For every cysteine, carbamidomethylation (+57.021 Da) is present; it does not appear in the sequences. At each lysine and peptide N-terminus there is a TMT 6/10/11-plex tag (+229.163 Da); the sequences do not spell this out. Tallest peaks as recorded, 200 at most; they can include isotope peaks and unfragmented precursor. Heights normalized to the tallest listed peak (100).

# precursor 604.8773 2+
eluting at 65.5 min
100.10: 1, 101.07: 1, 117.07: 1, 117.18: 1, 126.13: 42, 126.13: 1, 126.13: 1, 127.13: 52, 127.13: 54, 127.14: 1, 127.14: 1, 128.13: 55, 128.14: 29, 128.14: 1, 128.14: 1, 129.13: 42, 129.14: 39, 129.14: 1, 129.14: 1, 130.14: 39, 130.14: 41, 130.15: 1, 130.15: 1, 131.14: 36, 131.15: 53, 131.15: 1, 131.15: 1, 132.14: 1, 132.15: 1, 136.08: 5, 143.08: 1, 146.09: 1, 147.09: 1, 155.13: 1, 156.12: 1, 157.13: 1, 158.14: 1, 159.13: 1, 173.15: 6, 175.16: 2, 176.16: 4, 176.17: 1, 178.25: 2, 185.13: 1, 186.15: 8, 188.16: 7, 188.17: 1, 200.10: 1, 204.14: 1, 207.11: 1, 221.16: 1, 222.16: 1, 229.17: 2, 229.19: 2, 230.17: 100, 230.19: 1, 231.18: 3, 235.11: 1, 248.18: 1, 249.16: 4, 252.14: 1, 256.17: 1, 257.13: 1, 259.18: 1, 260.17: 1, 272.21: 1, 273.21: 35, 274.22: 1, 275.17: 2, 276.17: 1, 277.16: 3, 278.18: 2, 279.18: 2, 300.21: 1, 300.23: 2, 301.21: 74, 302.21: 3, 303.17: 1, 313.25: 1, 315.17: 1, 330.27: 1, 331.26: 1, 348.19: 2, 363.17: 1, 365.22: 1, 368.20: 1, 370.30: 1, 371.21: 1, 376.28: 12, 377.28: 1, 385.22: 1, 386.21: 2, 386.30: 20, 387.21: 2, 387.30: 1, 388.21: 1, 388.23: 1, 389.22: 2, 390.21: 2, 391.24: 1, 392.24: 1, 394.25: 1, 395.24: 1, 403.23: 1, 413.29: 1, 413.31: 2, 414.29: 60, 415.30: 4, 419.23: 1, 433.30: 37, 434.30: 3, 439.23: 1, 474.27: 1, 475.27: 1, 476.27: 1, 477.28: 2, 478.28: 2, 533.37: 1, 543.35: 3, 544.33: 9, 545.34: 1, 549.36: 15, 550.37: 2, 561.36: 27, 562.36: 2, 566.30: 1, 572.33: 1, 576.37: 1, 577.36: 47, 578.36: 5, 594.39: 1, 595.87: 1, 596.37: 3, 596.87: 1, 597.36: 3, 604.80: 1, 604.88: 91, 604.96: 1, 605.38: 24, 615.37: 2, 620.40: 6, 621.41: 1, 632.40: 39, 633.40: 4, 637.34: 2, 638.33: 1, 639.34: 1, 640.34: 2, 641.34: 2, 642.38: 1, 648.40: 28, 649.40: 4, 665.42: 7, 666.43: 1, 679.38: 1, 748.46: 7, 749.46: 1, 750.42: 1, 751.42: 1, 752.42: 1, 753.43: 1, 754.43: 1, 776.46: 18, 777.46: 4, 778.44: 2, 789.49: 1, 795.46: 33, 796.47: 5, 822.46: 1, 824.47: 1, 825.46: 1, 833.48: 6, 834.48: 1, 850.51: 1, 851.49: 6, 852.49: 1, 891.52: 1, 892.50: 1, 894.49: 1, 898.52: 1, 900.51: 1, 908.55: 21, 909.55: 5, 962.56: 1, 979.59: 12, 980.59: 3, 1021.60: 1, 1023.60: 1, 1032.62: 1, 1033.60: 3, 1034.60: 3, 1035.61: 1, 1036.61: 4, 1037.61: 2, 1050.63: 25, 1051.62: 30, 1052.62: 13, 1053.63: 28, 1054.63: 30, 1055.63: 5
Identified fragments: Imm-Q (101.07), reporter (126.13), reporter (126.13), reporter (126.13), reporter (127.13), reporter (127.13), reporter (127.14), reporter (127.14), reporter (128.13), reporter (128.14), reporter (128.14), reporter (128.14), reporter (129.13), reporter (129.14), reporter (129.14), reporter (129.14), reporter (130.14), reporter (130.14), reporter (130.15), reporter (130.15), reporter (131.14), reporter (131.15), reporter (131.15), reporter (131.15), Imm-Y (136.08), int. AQ (200.10), int. YA-CO (207.11), whole tag (230.17), whole tag 13C (231.18), int. YA (235.11), int. LY-CO (249.16), int. AQG (257.13), a1 (273.21), a1 13C (274.22), int. LY (277.16), b1 (301.21), b1 13C (302.21), int. LYA (348.19), int. YAQ (363.17), y1 (376.28), y1 13C (377.28), a2 (386.30), a2 13C (387.30), b2 (414.29), b2 13C (415.30), y2 (433.30), y2 13C (434.30), y3-H2O (543.35), y3-NH3 (544.33), y3-NH3 13C (545.34), a3 (549.36), a3 13C (550.37), y3 (561.36), y3 13C (562.36), b3 (577.36), b3 13C (578.36), parent-H2O(2+) (595.87), parent-NH3(2+) (596.37), parent-NH3(2+) 13C (596.87), parent(2+) (604.88), parent(2+) 13C (605.38), y4-NH3 (615.37), a4 (620.40), a4 13C (621.41), y4 (632.40), y4 13C (633.40), b4 (648.40), b4 13C (649.40), a5 (748.46), a5 13C (749.46), b5 (776.46), b5 13C (777.46), y5-NH3 (778.44), y5 (795.46), y5 13C (796.47), b6 (833.48), b6 13C (834.48), y6-NH3 (891.52), y6 (908.55), y6 13C (909.55)
ID: ALYAQGK (firm, 99%)
Modifications: only the fixed ones
Calculated mass: 1207.7331 Da
Error: +5.8 ppm
Share of listed intensity explained: 81%
Backbone bonds with an ion: 6 of 6
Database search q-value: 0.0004
Protein match: Type I-B CRISPR-associated protein Cas8b/Csh1 (Dhaf_3939, B8FSG5)
Observed mass: 1207.740 Da

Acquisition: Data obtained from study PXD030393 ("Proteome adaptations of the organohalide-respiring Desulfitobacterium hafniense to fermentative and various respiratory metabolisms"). The material is from Desulfitobacterium hafniense DCB-2. Sample conditions: strain: DCB-2; material: cells; extract: OFF-Gel peptide fraction; fraction: 12. The sample was digested using trypsin. For these measurements the instrument was Orbitrap Fusion Lumos and fragmentation was done by HCD.